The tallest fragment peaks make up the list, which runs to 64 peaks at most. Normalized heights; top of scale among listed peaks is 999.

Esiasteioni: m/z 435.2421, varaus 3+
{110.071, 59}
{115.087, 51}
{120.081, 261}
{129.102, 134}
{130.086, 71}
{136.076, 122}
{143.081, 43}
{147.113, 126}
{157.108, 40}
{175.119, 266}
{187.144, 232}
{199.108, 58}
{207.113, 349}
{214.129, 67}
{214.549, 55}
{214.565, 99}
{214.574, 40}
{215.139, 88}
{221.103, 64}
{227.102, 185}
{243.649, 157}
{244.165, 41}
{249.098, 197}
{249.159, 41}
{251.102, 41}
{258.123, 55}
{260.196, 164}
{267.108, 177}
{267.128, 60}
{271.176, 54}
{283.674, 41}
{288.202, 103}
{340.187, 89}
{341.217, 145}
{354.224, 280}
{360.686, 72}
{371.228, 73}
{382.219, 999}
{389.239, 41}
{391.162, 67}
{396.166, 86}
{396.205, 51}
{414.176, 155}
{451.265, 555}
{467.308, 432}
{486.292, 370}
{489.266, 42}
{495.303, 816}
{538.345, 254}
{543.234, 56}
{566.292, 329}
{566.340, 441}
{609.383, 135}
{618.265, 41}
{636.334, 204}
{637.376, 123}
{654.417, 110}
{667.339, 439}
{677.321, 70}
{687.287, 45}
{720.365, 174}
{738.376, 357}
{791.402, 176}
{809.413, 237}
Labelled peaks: 175.119: y1 +R; 288.202: y2 +I; 451.265: y3 +Y; 566.292: y4 +D; 667.339: y5 +T; 738.376: y6 +A; 809.413: y7 +A; 214.129: b2 +RG; 382.219: b4 +PA; 495.303: b5 +I; 566.340: b6 +A; 283.674: b6++; 637.376: b7 +A; 157.108: y1-H2O; 271.176: y2-NH3; 720.365: y6-H2O; 360.686: y6-H2O++; 791.402: y7-H2O; 396.205: y7-H2O++; 354.224: a4; 467.308: a5; 538.345: a6; 609.383: a7; 115.087: int(AA-CO); 143.081: int(AA); 136.076: immonium Y
First choice: RGPAIAATDYIR
Est. probability: 0.99
Monoisotopic mass: 1302.7044 Da
Mass error: +0.0 ppm
Matched intensity: 60%
Bond coverage: 9 of 11
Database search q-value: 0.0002
Precursor neutral mass: 1302.704 Da
Order not shown by the fragments: R1-G2, P3-A4

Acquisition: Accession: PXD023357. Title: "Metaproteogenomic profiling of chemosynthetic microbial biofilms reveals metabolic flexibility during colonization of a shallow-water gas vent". Recorded for this sample: organism: microbial mat metagenome (Epsilon- and Gammaproteobacteria); material: filamentous microbial biofilm; setting: shallow-water marine gas vent, about 3 m depth; extract: total protein, Laemmli buffer and urea, in-gel trypsin digest; method: label-free nanoLC-MS/MS, C18, Q Exactive HF, data-dependent acquisition. For digestion, trypsin was used.